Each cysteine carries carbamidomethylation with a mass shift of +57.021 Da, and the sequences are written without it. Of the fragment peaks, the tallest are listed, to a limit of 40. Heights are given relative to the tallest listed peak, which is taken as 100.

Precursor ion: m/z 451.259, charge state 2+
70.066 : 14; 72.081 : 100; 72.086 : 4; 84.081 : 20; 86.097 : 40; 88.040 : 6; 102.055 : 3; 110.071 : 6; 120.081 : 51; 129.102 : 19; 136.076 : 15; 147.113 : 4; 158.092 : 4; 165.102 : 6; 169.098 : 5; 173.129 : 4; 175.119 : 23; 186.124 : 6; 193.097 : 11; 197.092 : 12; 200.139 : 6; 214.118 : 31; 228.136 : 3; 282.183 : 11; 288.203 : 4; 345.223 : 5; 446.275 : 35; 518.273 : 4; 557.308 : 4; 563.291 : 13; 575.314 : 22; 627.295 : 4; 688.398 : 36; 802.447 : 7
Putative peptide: VNLETGIR (confidence 99%)
PTMs: none | Elemental formula: C38H68N12O13 | Share of listed intensity explained: 63% | Bond coverage: 7 of 7 | Protein: Alpha-macroglobulin receptor-binding domain-containing protein (DPMN_092859, A0A9D4L2A4) | Order taken from the database: none
What each peak is:
175.119	y1+
288.203	y2+
345.223	y3+
446.275	y4+
575.314	y5+
688.398	y6+
802.447	y7+
214.118	b2+
158.092	y1-NH3+
557.308	y5-H2O+
197.092	b2-NH3+
186.124	a2+
200.139	NL-CO internal
228.136	NL internal
72.081	imm(V)
86.097	imm(L/I)
102.055	imm(E)

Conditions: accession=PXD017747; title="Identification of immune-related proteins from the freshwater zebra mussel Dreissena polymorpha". Organism(s): Dreissena polymorpha. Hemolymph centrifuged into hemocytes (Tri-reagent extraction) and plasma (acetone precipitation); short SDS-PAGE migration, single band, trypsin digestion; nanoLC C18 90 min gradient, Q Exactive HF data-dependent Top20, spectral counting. Digestion enzyme: trypsin. Source instrument: Q Exactive HF.